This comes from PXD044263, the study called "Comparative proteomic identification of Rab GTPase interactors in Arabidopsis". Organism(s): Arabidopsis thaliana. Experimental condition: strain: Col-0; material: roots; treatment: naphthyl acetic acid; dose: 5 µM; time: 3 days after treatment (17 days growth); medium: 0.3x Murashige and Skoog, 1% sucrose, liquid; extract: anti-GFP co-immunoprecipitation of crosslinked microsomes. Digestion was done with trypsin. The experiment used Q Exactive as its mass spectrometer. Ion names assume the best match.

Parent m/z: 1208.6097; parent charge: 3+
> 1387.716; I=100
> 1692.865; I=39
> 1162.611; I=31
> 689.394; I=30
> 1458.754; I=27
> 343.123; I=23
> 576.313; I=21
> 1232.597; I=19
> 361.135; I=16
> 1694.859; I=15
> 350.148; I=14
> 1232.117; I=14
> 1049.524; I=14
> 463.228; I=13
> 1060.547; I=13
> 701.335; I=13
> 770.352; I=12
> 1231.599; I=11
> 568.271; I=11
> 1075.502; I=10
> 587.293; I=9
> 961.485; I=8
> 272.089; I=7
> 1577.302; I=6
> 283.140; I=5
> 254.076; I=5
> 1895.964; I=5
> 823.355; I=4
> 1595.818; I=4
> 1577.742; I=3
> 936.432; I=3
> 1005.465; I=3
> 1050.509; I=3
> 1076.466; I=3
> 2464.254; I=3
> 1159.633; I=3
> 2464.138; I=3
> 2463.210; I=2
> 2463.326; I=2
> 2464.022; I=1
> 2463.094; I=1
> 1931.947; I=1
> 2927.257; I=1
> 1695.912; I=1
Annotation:
ion	m/z
y6+	587.29
y7+ +N	701.34
y9+ +FI	961.49
y10+ +V	1060.55
y11+ +V	1159.63
y13+ +PM	1387.72
y14+ +A	1458.75
y15+ +H	1595.82
y16+ +P	1692.87
y25++	1231.60
b4+	361.14
b8+	823.36
b9+ +L	936.43
b10+ +L	1049.52
b11+ +L	1162.61
b20+	1931.95
b3-H2O+	272.09
b4-H2O+	343.12
PGGA internal	283.14
PDH internal	350.15
IPDH internal	463.23
PDHLL internal	576.31
PDHLLL internal	689.39
Interpretation: DSSAIPDHLLLPGGAVADMAPHAPMVVFINPNSGGR
ID confidence: 90%
PTMs: none | Formula: C159H251N45O48S2 | Precursor error: +1.3 ppm | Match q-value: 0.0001